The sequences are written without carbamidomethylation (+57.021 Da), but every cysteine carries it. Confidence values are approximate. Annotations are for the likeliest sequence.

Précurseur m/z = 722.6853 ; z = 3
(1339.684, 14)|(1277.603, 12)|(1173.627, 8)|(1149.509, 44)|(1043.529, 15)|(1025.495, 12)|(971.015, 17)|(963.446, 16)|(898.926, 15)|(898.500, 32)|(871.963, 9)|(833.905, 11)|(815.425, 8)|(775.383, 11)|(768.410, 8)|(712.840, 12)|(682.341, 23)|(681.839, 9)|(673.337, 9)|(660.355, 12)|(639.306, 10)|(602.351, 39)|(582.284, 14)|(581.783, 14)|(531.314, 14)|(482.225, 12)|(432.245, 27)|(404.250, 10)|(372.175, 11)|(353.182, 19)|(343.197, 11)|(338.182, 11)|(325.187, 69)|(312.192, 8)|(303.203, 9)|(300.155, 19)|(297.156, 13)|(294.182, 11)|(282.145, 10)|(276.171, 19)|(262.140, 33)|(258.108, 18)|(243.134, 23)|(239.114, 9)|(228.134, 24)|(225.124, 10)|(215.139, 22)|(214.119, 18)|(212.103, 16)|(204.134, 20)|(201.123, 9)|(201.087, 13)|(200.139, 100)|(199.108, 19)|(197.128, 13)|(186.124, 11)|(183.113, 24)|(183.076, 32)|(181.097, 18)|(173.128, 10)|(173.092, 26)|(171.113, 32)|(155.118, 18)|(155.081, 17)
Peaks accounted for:
y2 +DK 262.140
y4 +GI 432.245
y5 +V 531.314
y6 +E 660.355
y7 +D 775.383
y9 +GM 963.446
y9^2 482.225
y11 +GE 1149.509
y12 +K 1277.603
y12^2 639.306
y13^2 +F 712.840
y15^2 +LE 833.905
b2 +EA 201.087
b3 +G 258.108
b2-H2O 183.076
b4-H2O 353.182
a2 173.092
int. GIE-H2O 282.145
int. GIE 300.155
int. ELE 372.175
Ranking:
* EAGIELEFKGEGMDEVGIDK	secure
Modified residues: none
Chemical formula: C93H148N22O35S
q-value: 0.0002
Protein: GDP-mannose 4,6-dehydratase (gmd, C7G787)
Probable co-eluting peptide: NLPTLAFTHFQPAQPTTVGK (3+), giving y2 204.134, b2 228.134, y3 303.203, b3 325.187, y4 404.250, y6 602.351, y9 898.500, y11 1173.627

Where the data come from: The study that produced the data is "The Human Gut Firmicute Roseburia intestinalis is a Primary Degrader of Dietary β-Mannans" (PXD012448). This sample is of Roseburia intestinalis L1-82 origin. Conditions of this sample: strain: L1-82; genome: PRJNA30005; medium: YCFA with 0.5% acetylated galactoglucomannan; time: mid-exponential phase. Proteolytic enzyme: trypsin. Fragmentation was carried out by HCD, with Q Exactive as the instrument.